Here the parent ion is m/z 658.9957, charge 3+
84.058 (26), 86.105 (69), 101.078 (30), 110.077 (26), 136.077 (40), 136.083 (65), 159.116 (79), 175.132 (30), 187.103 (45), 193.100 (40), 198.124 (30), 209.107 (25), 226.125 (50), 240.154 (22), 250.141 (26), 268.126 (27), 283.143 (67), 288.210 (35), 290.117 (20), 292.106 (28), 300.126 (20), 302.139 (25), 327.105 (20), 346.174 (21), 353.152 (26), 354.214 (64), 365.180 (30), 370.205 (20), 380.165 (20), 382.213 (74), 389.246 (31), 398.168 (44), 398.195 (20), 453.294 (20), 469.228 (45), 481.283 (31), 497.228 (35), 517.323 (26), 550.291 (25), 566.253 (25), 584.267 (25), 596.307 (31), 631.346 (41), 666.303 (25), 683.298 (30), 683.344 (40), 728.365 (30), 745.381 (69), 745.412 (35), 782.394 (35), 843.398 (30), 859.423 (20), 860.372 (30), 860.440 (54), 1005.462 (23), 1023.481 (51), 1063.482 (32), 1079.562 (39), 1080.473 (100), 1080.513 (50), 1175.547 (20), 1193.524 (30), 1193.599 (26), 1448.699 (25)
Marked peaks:
288.210 → y2
389.246 → y3
517.323 → y4
631.346 → y5
745.381 → y6
860.440 → y7
1023.481 → y8
1080.513 → y9
1193.599 → y10
1448.699 → y13
187.103 → b2
302.139 → b3
584.267 → b6
683.344 → b7
782.394 → b8
728.365 → y6-NH3
843.398 → y7-NH3
1005.462 → y8-H2O
1063.482 → y9-NH3
1175.547 → y10-H2O
566.253 → b6-H2O
666.303 → b7-NH3
159.116 → a2
283.143 → int(PQG)
382.213 → int(PQGV)
398.168 → int(DPQG)
481.283 → int(PQGVV)
136.077 → immonium Y
Candidate peptides:
#1 SVDPQGVVIGYN(deam)NNQTLR (prob. 95%)
Modifications: deamidation on N12; Elemental formula: C84H135N25O30; Precursor mass error: -7.8 ppm; Share of listed intensity explained: 48%; Neutral mass: 1973.965 Da; Order not fixed by the main ion series: S1-V2, P4-Q5, L17-R18

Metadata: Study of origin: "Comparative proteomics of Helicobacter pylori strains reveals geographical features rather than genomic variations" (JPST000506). Sample conditions: organism: Helicobacter pylori. Digestion: trypsin.